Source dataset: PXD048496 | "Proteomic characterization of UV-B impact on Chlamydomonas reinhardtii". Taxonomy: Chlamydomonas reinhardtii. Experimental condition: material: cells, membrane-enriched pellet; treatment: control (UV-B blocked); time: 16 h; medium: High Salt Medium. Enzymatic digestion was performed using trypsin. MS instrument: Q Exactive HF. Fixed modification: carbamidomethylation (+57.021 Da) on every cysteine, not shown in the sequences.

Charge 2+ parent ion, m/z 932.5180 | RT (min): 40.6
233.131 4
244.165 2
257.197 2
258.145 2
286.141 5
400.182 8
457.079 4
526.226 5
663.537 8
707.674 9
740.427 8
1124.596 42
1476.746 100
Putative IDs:
1. [+27.9949]-SGINIKVPAAGSAANIQPK (speculative, 30%)
Explained peaks: 244.165 y2, 258.145 a3, 286.141 b3, 400.182 b4, 740.427 b7, 1124.596 y12